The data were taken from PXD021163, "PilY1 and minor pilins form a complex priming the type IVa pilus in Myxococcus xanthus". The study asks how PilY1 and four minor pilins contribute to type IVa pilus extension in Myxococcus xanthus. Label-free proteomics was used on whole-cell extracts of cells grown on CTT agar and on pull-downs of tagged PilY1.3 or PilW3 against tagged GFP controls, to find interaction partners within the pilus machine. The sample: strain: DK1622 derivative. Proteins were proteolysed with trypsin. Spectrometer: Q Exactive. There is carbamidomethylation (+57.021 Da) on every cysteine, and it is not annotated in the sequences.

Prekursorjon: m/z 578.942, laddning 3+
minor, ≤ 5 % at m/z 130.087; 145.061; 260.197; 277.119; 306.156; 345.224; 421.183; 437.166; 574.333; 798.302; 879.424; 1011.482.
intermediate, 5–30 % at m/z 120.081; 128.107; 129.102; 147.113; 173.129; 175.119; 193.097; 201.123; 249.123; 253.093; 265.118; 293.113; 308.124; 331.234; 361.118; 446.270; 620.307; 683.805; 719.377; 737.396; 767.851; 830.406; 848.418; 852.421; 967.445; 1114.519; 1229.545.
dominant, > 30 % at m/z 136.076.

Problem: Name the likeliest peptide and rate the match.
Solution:
- VTPAHDFN[+0.9840]DYQTGLR - 99%

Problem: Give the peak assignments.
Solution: 175.119 -> y1; 345.224 -> y3; 446.270 -> y4; 574.333 -> y5; 737.396 -> y6; 852.421 -> y7; 967.445 -> y8; 1114.519 -> y9; 1229.545 -> y10; 683.805 -> y11^2+; 767.851 -> y13^2+; 201.123 -> b2; 719.377 -> y6-H2O; 173.129 -> a2; 253.093 -> int(HD); 306.156 -> int(PAH); 421.183 -> int(PAHD); 120.081 -> Imm-F; 136.076 -> Imm-Y

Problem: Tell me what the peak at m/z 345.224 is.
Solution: Peak m/z 345.224 -> y3: the last 3 residues (GLR), charge 1+.

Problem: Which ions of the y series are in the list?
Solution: y1, y3, y4, y5, y6, y7, y8, y9, y10, y11 and y13.